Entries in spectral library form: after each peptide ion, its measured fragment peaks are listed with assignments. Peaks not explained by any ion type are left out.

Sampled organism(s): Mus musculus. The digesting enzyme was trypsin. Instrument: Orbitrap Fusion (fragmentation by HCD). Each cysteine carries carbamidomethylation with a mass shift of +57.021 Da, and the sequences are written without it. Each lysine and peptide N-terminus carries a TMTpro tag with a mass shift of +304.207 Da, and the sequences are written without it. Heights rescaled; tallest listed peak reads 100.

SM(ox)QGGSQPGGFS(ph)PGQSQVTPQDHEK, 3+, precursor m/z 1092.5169
305.215 17 whole tag
392.247 19 b1
451.321 49 y1
529.285 63 y6^2
579.809 28 y7^2
580.365 23 y2
717.426 33 y3
724.365 14 b4
832.449 23 y4
868.417 21 b6
869.434 14 y13-17^2
877.953 29 y13^2
932.477 65 b7-64
968.482 15 a7
978.465 21 b7-18
996.475 100 b7
1057.561 99 y6
1158.618 40 y7
1257.672 16 y8
1472.773 13 y10
Confidence: 99%

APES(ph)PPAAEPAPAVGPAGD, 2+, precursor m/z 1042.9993
141.103 21 int PA-28
155.082 34 int GP
169.097 60 int PA
226.119 41 int GPA
268.166 19 int PAV
283.140 27 int GPAG
325.188 23 int PAVG
337.188 22 int PPAA
359.156 51 y4
376.251 60 b1
416.178 100 y5
466.231 11 int PPAAE
515.249 21 y6
602.349 19 b3
671.368 67 b4-98
683.335 61 y8
768.423 10 b5-98
851.430 13 y10
936.492 11 b7-98
1136.593 19 b9-98
1234.577 18 b9
1304.683 14 b11-98
Confidence: 99%